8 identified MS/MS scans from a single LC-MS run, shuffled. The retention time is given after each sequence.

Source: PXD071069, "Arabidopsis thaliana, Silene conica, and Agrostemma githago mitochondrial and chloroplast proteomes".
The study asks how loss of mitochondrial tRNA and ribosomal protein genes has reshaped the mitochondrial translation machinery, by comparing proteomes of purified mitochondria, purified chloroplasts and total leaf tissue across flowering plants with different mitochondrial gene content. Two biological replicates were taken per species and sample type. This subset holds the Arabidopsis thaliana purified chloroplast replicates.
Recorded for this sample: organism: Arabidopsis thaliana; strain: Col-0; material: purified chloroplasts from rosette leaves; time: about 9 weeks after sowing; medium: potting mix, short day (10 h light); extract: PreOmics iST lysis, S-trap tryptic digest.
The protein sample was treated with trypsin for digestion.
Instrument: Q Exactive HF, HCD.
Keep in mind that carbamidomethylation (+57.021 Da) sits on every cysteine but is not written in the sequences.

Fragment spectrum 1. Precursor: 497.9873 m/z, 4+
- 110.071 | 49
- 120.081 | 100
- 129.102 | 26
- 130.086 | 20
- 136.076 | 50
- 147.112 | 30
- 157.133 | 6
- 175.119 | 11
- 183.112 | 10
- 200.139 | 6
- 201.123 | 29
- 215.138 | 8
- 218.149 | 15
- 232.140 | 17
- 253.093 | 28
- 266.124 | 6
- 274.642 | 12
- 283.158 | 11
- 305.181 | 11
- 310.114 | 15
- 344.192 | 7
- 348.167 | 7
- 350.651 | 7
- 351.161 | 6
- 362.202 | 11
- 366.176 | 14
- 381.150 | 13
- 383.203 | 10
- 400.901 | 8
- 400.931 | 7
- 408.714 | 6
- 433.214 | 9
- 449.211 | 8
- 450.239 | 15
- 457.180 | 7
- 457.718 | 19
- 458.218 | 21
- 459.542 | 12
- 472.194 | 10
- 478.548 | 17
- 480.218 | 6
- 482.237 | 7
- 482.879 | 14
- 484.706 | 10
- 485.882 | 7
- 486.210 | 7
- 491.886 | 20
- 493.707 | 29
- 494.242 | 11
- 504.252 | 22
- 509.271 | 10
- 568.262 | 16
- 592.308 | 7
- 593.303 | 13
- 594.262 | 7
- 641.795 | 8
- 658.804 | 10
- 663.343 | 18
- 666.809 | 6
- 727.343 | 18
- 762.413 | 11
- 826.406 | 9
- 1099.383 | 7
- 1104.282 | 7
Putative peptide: LDHQVNFGDHVAM[Oxidation]FGSAK
ID confidence: confident, 99%
Close rivals: nothing close
Ions assigned: 110.071 is imm H, 120.081 is imm F, 129.102 is y1-H2O, 130.086 is y1-NH3, 147.112 is y1, 200.139 is y2-H2O, 201.123 is a2, 218.149 is y2, 253.093 is internal-DH, 266.124 is internal-HQ, 305.181 is y3, 310.114 is internal-GDH, 344.192 is y4-H2O, 348.167 is b3-H2O, 362.202 is y4, 366.176 is b3, 381.150 is internal-DHQ, 450.239 is y9-CH4SO++, 457.180 is internal-FGDH, 480.218 is internal-DHQV, 482.237 is y9++, 509.271 is y5, 568.262 is y11++, 592.308 is y6-CH4SO, 593.303 is b5, 641.795 is y12++, 658.804 is b12-NH3++, 663.343 is y7-CH4SO, 727.343 is y7, 762.413 is y8-CH4SO, 826.406 is y8
RT (min): 71.8

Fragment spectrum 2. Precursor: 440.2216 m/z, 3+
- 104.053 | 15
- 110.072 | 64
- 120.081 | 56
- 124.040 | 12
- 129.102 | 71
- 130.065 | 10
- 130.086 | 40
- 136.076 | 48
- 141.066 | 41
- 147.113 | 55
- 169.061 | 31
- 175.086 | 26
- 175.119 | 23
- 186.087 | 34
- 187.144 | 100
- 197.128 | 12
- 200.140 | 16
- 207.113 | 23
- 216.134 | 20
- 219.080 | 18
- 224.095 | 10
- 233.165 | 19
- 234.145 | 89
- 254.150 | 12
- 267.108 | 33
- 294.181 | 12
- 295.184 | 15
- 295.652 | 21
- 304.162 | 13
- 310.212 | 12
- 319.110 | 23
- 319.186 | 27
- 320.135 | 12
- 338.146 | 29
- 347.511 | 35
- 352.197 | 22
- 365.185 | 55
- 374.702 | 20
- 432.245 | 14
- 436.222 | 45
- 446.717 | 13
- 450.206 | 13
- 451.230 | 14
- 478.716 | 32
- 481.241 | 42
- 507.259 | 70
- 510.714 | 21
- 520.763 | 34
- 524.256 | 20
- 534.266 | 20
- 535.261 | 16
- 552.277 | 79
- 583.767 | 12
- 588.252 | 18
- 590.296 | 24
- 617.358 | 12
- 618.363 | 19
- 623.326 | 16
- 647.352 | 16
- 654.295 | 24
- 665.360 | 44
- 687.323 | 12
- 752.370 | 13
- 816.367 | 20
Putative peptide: TIHEALM[Oxidation]AAMSK
ID confidence: confident, 99%
Close rivals: nothing close
Ions assigned: 104.053 is imm M, 110.072 is imm H, 129.102 is y1-H2O, 130.086 is y1-NH3, 147.113 is y1, 187.144 is a2, 197.128 is b2-H2O, 216.134 is y2-H2O, 219.080 is internal-M[Oxidation]A, 234.145 is y2, 267.108 is internal-HE, 320.135 is internal-HEA-H2O, 338.146 is internal-HEA, 352.197 is b3, 365.185 is y3, 436.222 is y4, 451.230 is internal-IHEA, 481.241 is b4, 507.259 is y5, 534.266 is b5-H2O, 552.277 is b5, 590.296 is y6-CH4SO, 647.352 is b6-H2O, 654.295 is y6, 665.360 is b6
RT (min): 52.9

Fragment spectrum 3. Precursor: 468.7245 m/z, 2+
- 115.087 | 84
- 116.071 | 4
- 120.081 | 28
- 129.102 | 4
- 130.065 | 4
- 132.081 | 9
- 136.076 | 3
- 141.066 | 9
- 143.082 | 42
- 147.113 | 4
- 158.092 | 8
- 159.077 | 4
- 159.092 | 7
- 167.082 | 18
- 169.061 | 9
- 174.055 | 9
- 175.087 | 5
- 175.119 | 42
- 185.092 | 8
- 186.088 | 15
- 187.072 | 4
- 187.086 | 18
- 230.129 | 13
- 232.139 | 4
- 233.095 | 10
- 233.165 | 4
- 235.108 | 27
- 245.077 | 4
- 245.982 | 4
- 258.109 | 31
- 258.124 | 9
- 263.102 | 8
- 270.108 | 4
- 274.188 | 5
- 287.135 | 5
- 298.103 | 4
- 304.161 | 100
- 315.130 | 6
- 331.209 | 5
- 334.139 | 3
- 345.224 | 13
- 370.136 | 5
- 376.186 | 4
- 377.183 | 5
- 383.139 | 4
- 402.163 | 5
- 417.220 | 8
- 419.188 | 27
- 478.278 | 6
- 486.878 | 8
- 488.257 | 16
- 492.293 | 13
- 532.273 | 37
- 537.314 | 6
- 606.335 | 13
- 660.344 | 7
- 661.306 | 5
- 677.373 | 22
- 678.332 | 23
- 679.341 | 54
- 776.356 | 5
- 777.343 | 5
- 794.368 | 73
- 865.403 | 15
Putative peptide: AADFLDER
ID confidence: confident, 99%
Close rivals: nothing close
Ions assigned: 115.087 is a2, 120.081 is imm F, 143.082 is b2, 158.092 is y1-NH3, 159.077 is internal-AD-CO, 175.119 is y1, 187.072 is internal-AD, 235.108 is internal-DF-CO, 245.077 is internal-DE, 258.109 is b3, 258.124 is y4-NH3++, 263.102 is internal-DF, 287.135 is y2-NH3, 304.161 is y2, 334.139 is internal-ADF, 376.186 is internal-DFL, 402.163 is y3-NH3, 419.188 is y3, 532.273 is y4, 679.341 is y5, 776.356 is y6-H2O, 777.343 is y6-NH3, 794.368 is y6, 865.403 is y7
RT (min): 45.8

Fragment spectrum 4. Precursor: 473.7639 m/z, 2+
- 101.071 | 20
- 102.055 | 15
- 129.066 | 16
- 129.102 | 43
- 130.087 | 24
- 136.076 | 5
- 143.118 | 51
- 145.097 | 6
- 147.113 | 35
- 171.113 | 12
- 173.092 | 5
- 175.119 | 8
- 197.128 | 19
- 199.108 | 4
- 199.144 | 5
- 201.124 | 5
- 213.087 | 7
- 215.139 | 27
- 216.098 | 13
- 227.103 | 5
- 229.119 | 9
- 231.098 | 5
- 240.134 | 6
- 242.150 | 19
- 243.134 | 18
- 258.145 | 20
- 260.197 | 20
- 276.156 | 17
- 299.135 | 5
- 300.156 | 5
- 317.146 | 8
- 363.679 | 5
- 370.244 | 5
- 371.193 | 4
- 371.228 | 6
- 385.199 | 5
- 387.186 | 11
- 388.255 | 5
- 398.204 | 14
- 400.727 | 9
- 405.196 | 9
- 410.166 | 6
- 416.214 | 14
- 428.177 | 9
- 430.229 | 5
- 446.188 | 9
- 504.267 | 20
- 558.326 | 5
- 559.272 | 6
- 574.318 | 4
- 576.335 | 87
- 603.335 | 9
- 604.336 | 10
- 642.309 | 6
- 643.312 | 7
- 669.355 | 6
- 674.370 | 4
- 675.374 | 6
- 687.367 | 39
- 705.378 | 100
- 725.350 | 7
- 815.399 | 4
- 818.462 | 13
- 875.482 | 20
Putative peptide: AGLETSQIK
ID confidence: confident, 99%
Close rivals: nothing close
Ions assigned: 101.071 is a2, 102.055 is imm E, 129.066 is b2, 129.102 is y1-H2O, 130.087 is y1-NH3, 143.118 is internal-GL-CO, 147.113 is y1, 171.113 is internal-GL, 213.087 is internal-ET-H2O, 215.139 is internal-LE-CO, 216.098 is internal-SQ, 231.098 is internal-ET, 242.150 is b3, 243.134 is internal-LE, 260.197 is y2, 299.135 is internal-TSQ-H2O, 300.156 is internal-GLE, 317.146 is internal-TSQ, 370.244 is y3-H2O, 371.193 is b4, 371.228 is y3-NH3, 388.255 is y3, 400.727 is y7-H2O++, 430.229 is internal-TSQI, 446.188 is internal-ETSQ, 558.326 is y5-H2O, 559.272 is b6, 576.335 is y5, 687.367 is y6-H2O, 705.378 is y6, 818.462 is y7, 875.482 is y8
RT (min): 25.6

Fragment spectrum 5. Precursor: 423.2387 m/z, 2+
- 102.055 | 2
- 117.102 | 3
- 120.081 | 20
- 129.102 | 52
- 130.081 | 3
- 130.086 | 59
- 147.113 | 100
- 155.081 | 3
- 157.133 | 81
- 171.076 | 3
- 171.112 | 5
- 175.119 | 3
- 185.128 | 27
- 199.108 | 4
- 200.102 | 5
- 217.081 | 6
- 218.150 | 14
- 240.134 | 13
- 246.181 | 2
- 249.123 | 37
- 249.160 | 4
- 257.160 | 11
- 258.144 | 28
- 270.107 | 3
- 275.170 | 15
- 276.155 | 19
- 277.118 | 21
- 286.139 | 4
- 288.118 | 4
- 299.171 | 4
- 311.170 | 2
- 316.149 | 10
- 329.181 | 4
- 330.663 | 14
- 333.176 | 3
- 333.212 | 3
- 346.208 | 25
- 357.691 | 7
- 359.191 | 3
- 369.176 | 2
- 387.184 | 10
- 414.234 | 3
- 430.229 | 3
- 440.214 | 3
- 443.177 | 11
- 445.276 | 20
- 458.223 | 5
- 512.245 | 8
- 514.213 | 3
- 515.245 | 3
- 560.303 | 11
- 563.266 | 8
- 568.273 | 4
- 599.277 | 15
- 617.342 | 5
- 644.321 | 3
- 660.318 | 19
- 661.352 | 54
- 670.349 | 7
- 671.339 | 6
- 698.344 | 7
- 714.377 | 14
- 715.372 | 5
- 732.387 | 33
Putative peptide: LATDVAQK
ID confidence: confident, 99%
Close rivals: nothing close
Ions assigned: 129.102 is y1-H2O, 130.086 is y1-NH3, 147.113 is y1, 157.133 is a2, 171.112 is internal-VA, 185.128 is b2, 200.102 is internal-AQ, 217.081 is internal-TD, 257.160 is y2-H2O, 258.144 is y2-NH3, 270.107 is internal-ATD-H2O, 275.170 is y2, 286.139 is internal-DVA, 288.118 is internal-ATD, 299.171 is internal-VAQ, 316.149 is internal-TDV, 329.181 is y3-NH3, 346.208 is y3, 357.691 is y7-H2O++, 387.184 is internal-ATDV, 414.234 is parent-H2O++, 445.276 is y4, 560.303 is y5, 644.321 is y6-NH3, 661.352 is y6, 714.377 is y7-H2O, 732.387 is y7
RT (min): 12.3

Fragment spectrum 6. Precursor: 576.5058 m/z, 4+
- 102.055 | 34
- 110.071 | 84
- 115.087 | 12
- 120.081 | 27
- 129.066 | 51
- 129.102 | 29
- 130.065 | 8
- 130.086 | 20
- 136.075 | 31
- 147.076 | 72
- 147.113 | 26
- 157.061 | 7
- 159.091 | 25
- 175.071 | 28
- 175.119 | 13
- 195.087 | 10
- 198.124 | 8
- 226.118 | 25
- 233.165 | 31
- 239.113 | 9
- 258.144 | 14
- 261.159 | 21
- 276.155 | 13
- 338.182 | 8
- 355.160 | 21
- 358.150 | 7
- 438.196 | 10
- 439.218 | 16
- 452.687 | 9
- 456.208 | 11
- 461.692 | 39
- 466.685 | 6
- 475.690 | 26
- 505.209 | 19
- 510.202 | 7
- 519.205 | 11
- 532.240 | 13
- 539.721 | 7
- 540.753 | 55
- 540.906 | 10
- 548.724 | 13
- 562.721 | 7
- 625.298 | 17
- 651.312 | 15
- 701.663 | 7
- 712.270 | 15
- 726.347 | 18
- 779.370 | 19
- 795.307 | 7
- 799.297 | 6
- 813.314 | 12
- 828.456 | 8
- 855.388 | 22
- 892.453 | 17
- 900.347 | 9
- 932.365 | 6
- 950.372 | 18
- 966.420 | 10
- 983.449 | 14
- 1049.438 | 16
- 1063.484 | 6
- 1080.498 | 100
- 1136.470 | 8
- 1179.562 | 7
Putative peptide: SSSGEHWDTHVPQETWYEK
ID confidence: confident, 99%
Close rivals: nothing close
Ions assigned: 102.055 is imm E, 110.071 is imm H, 129.102 is y1-H2O, 130.086 is y1-NH3, 136.075 is imm Y, 147.076 is a2, 147.113 is y1, 157.061 is b2-H2O, 159.091 is imm W, 175.071 is b2, 198.124 is internal-PQ-CO, 226.118 is internal-PQ, 239.113 is internal-TH, 258.144 is y2-H2O, 276.155 is y2, 338.182 is internal-THV, 355.160 is y5-NH3++, 439.218 is y3, 456.208 is internal-PQET, 532.240 is y8-NH3++, 540.753 is y8++, 562.721 is b10++, 625.298 is y4, 726.347 is y5, 855.388 is y6, 966.420 is y7-NH3, 983.449 is y7, 1080.498 is y8, 1179.562 is y9
RT (min): 78.9

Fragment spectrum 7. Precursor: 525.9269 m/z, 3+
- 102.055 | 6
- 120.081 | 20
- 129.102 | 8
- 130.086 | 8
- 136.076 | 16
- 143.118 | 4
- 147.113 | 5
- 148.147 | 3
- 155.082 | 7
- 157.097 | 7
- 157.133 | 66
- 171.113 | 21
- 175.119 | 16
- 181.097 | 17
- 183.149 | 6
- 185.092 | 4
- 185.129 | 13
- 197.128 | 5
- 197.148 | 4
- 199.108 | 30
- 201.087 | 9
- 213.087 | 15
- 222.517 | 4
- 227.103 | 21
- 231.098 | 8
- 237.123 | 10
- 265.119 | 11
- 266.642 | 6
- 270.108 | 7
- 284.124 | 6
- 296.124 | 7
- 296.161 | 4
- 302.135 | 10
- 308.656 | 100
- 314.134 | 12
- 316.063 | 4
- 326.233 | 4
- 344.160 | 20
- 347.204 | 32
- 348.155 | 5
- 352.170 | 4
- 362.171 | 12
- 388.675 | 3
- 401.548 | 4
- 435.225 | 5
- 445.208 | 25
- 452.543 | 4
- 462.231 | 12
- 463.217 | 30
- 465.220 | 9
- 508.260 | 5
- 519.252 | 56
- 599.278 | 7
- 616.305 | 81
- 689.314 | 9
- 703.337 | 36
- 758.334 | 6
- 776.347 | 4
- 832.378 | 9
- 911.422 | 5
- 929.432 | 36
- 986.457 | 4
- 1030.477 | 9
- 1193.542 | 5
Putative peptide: ALPTYTPESPGDATR
ID confidence: confident, 99%
Close rivals: nothing close
Ions assigned: 102.055 is imm E, 136.076 is imm Y, 155.082 is internal-PG, 157.097 is internal-SP-CO, 157.133 is a2, 171.113 is internal-PT-CO, 175.119 is y1, 181.097 is internal-PT-H2O, 185.092 is internal-SP, 185.129 is b2, 199.108 is internal-PT, 227.103 is internal-PE, 237.123 is internal-TY-CO, 265.119 is internal-TY, 270.108 is internal-PGD, 296.124 is internal-PES-H2O, 308.656 is y6++, 314.134 is internal-PES, 344.160 is internal-PTY-H2O, 347.204 is y3, 352.170 is y7++, 362.171 is internal-PTY, 445.208 is y4-NH3, 462.231 is y4, 463.217 is internal-PTYT, 465.220 is y9++, 519.252 is y5, 599.278 is y6-NH3, 616.305 is y6, 689.314 is internal-PTYTPE, 703.337 is y7, 832.378 is y8, 911.422 is y9-H2O, 929.432 is y9, 1030.477 is y10, 1193.542 is y11
RT (min): 51.9

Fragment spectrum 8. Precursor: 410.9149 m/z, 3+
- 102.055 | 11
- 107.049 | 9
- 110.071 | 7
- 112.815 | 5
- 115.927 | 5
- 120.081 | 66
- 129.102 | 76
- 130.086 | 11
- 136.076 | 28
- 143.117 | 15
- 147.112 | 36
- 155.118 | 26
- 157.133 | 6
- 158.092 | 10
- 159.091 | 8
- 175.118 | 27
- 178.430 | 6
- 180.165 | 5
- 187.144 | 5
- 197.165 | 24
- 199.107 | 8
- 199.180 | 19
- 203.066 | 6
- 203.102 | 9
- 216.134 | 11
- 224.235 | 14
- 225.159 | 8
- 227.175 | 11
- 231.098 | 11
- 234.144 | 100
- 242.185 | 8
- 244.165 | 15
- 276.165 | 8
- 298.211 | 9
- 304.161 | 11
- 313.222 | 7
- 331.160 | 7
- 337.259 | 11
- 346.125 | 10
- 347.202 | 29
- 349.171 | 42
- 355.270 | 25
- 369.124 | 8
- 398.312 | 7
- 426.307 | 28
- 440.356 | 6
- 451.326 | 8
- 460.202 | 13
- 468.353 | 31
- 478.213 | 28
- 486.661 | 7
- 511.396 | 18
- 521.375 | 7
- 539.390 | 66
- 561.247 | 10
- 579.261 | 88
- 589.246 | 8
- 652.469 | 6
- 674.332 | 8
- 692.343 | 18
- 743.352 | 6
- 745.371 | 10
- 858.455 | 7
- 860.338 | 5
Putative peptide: KLILALTEDSK
ID confidence: confident, 99%
Close rivals: nothing close
Ions assigned: 102.055 is imm E, 129.102 is y1-H2O, 130.086 is y1-NH3, 147.112 is y1, 199.180 is internal-LI-CO, 203.066 is internal-DS, 216.134 is y2-H2O, 225.159 is b2-NH3, 227.175 is internal-LI, 231.098 is y4-NH3++, 234.144 is y2, 242.185 is b2, 298.211 is internal-ILA, 331.160 is y3-H2O, 337.259 is b3-H2O, 346.125 is internal-TED, 349.171 is y3, 355.270 is b3, 440.356 is a4, 451.326 is b4-NH3, 460.202 is y4-H2O, 468.353 is b4, 478.213 is y4, 511.396 is a5, 521.375 is b5-H2O, 539.390 is b5, 561.247 is y5-H2O, 579.261 is y5, 652.469 is b6, 674.332 is y6-H2O, 692.343 is y6, 745.371 is y7-H2O, 858.455 is y8-H2O
RT (min): 74.1